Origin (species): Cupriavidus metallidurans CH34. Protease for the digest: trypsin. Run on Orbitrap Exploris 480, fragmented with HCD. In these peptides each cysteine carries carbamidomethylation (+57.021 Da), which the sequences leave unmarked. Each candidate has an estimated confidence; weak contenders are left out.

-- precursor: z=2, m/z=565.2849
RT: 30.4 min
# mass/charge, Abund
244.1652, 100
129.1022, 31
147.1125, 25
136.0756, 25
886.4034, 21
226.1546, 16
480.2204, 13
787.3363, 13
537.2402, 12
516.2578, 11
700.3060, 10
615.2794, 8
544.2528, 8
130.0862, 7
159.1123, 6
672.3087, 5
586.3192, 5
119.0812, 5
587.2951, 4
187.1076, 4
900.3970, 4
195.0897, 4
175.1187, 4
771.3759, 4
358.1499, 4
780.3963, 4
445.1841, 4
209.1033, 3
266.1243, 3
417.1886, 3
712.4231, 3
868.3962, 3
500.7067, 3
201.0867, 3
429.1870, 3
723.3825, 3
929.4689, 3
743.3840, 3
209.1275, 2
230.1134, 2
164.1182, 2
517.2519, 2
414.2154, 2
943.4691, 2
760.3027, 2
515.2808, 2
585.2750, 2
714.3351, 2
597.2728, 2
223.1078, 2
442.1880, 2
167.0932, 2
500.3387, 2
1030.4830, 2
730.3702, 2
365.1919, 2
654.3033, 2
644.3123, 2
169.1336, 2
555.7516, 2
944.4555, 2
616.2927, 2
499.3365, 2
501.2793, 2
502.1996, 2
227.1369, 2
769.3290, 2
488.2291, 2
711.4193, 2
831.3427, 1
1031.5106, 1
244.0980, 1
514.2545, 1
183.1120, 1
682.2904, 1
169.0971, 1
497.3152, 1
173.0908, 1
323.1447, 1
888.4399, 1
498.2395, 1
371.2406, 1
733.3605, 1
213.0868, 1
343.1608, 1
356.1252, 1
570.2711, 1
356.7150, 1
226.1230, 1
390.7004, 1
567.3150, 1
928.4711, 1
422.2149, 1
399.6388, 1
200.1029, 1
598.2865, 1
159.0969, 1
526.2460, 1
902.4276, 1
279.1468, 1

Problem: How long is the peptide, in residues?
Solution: Length: 11 residues.

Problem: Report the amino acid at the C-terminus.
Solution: K, lysine.

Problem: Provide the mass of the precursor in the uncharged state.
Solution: Take the m/z, subtract 1.00728, multiply what remains by 2, and you get 1128.555 Da.

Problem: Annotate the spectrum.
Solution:
* 147.11 = y1
* 244.17 = y2
* 515.28 = y5
* 586.32 = y6
* 723.38 = y7
* 780.40 = y8
* 390.70 = y8++
* 943.47 = y9
* 1030.48 = y10
* 187.11 = b2
* 544.25 = b5
* 672.31 = b7
* 771.38 = b8
* 886.40 = b9
* 129.10 = y1-H2O
* 130.09 = y1-NH3
* 226.15 = y2-H2O
* 227.14 = y2-NH3
* 169.10 = b2-H2O
* 526.25 = b5-H2O
* 597.27 = b6-H2O
* 654.30 = b7-H2O
* 868.40 = b9-H2O
* 159.11 = a2
* 516.26 = a5
* 644.31 = a7
* 743.38 = a8
* 209.10 = HA internal
* 213.09 = DP internal
* 266.12 = GHA internal
* 323.14 = GHAG internal
* 343.16 = AGVD internal
* 358.15 = YGH internal
* 365.19 = HAGV internal
* 429.19 = YGHA internal
* 445.18 = SYGH internal
* 136.08 = imm Y

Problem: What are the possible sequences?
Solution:
1. VSYGHAGVDPK (confidence 99%)

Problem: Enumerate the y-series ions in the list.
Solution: y1, y2, y5, y6, y7, y8, y9 and y10.

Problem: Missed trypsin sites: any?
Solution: No site was missed.